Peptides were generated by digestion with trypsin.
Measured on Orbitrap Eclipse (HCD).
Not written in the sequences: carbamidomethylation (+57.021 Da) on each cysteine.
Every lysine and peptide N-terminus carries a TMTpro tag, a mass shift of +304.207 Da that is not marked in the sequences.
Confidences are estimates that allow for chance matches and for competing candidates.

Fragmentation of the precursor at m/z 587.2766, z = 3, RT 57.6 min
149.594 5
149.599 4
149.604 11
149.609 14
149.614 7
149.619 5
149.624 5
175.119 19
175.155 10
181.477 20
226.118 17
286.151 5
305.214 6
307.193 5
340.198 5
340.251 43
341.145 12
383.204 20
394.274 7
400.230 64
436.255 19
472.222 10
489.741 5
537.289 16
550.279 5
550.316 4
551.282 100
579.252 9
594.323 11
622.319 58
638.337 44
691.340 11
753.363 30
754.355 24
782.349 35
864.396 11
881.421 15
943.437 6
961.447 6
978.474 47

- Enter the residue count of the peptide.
  The peptide has 12 residues.

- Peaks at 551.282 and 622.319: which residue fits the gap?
  The gap equals 71.037 and corresponds to alanine (A), which has a residue mass of 71.037.

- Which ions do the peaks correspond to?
  y1 = 175.119, y3 = 400.230, y4 = 537.289, y5 = 638.337, y6 = 753.363, y7 = 881.421, y8 = 978.474, y8^2 = 489.741, b1 = 436.255, b2 = 551.282, b3 = 622.319, b4 = 782.349, y2-NH3 = 286.151, y3-NH3 = 383.204, y7-NH3 = 864.396, y8-NH3 = 961.447, a3 = 594.323, a4 = 754.355, internal PQ = 226.118, internal PQD = 341.145, internal PQDTH = 579.252, whole tag = 305.214

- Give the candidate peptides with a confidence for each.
  MDACPQDTHPQR - 0.99